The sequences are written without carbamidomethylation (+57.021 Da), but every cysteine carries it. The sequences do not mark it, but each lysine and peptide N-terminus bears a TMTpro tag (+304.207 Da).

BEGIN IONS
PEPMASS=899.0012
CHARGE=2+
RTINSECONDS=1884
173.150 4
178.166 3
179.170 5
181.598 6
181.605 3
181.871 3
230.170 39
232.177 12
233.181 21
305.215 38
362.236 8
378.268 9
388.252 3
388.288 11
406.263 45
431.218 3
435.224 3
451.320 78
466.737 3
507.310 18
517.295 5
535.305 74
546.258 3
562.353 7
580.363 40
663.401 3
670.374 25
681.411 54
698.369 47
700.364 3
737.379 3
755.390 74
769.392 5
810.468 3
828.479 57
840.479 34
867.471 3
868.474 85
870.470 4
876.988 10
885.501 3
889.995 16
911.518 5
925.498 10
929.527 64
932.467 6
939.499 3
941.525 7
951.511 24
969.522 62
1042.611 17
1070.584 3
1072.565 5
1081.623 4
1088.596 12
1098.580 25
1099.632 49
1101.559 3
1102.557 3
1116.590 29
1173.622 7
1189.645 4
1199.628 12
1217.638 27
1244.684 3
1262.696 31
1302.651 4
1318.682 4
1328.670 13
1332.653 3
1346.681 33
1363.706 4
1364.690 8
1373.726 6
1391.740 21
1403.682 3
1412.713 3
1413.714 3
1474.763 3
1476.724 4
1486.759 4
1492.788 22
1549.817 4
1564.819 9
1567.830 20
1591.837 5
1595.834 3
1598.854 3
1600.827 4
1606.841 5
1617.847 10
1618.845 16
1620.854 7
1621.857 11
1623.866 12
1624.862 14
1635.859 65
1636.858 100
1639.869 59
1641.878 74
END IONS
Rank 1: TEYGLTFTEK
How sure: 99%
Modified residues: only the fixed ones; Elemental formula: C70[13C]14H131N13[15N]4O25; Monoisotopic mass: 1795.9853 Da; Explained intensity: 63%; Bonds covered: 9 of 9
Explained peaks: 305.22 cleaved tag; 378.27 a1; 406.26 b1; 435.22 internal YGLT; 451.32 y1; 507.31 a2; 517.30 b2-18; 535.31 b2; 562.35 y2-18; 580.36 y2; 663.40 y3-18; 670.37 a3; 681.41 y3; 698.37 b3; 737.38 b4-18; 755.39 b4; 810.47 y4-18; 828.48 y4; 840.48 a5; 868.47 b5; 890.00 precursor-18(2+); 911.52 y5-18; 929.53 y5; 941.53 a6; 951.51 b6-18; 969.52 b6; 1042.61 y6; 1081.62 y7-18; 1088.60 a7; 1098.58 b7-18; 1099.63 y7; 1116.59 b7; 1189.65 a8; 1199.63 b8-18; 1217.64 b8; 1244.68 y8-18; 1262.70 y8; 1318.68 a9; 1328.67 b9-18; 1346.68 b9; 1373.73 y9-18; 1391.74 y9

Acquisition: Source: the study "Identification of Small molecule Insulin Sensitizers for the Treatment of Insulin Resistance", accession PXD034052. Taxon: Mus musculus. The sample: multiplex: pooled TMTpro-16plex channels of mixed experimental conditions. The protease used was trypsin. Instrument: Orbitrap Eclipse; fragmentation: HCD.